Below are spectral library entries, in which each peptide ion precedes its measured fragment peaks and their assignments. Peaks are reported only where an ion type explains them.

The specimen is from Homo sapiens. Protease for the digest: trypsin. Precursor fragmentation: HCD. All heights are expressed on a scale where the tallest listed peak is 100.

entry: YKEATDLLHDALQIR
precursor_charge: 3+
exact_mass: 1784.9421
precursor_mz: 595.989
x: [136.075, 155.081, 157.133, 173.091, 175.118, 185.128, 201.087, 251.149, 253.093, 275.138, 288.117, 292.165, 330.165, 401.202, 416.261, 417.161, 421.209, 426.737, 529.344, 600.381, 647.860, 674.375, 683.370, 715.408, 738.891, 747.899, 852.466, 965.552]
int: [67, 19, 23, 11, 43, 14, 11, 6, 10, 15, 14, 26, 6, 15, 17, 13, 17, 32, 15, 56, 15, 17, 16, 83, 13, 40, 100, 36]
ann: ["imm Y", "int AT-H2O", "int AL-CO", "int AT", "y1", "int AL", "int EA", "int LH", "int HD", "b2-NH3", "int ATD", "b2", "int TDL", "int ATDL", "y3", "int EATD", "b3", "y7++", "y4", "y5", "y11++", "y12-H2O++", "y12++", "y6", "y13-H2O++", "y13++", "y7", "y8"]
Match confidence: very high, 99%